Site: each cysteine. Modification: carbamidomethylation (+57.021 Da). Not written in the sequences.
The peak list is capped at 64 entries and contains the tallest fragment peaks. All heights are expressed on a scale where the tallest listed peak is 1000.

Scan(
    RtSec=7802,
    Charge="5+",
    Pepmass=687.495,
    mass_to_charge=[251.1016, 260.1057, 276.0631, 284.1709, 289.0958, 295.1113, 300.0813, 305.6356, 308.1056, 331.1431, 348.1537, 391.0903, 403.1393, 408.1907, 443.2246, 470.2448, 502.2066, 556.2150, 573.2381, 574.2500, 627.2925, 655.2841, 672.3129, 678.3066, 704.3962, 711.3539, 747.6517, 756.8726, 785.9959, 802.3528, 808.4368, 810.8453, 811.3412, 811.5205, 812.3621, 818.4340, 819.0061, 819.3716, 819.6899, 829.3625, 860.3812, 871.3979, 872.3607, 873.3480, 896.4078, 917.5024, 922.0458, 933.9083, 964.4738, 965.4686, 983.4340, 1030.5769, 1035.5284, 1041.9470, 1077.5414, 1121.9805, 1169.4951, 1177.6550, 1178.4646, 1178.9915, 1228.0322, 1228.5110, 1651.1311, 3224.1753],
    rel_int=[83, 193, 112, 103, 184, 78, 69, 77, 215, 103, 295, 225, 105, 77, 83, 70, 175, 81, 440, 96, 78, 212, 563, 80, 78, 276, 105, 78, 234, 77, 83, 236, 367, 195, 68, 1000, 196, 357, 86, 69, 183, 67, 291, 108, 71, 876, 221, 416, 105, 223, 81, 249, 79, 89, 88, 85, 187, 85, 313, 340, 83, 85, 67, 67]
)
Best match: AVCQNVFCVDCDVFVHDSLHCCPGCIHK (almost certain, 99%)
Mods: only the fixed ones
Formula: C143H217N43O44S6
Monoisotopic mass: 3432.4389 Da
Share of listed intensity explained: 44%
Measured neutral mass: 3432.439 Da
What each peak is:
- 284.1709: y2
- 331.1431: b3
- 391.0903: int. DCD
- 403.1393: int. CQN
- 502.2066: int. VCQN
- 556.2150: b5-NH3
- 573.2381: b5
- 655.2841: b6-NH3
- 672.3129: b6
- 711.3539: y6
- 747.6517: y18^3
- 785.9959: y19^3
- 802.3528: b7-NH3
- 810.8453: y13^2
- 811.3412: y13^2 iso1
- 819.0061: y20^3
- 819.3716: b7
- 860.3812: y14^2
- 871.3979: y7
- 872.3607: y21^3
- 933.9083: y15^2
- 983.4340: y16^2
- 1169.4951: y19-H2O^2
- 1228.0322: y20^2

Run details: Organism of origin: Homo sapiens. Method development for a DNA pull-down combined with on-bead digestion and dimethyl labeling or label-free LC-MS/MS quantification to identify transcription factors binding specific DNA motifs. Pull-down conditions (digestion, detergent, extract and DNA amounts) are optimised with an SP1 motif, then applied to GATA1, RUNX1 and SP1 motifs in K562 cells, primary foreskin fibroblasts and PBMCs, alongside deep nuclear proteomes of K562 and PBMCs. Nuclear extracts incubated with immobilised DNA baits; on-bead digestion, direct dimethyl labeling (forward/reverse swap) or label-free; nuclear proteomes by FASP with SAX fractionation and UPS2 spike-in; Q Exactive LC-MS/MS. Experimental condition: strain: K562; treatment: none (nuclear proteome); extract: nuclear extract, FASP digest; method: label-free, SAX fractionation; fraction: SAX pH 5. Fragmentation mode: HCD.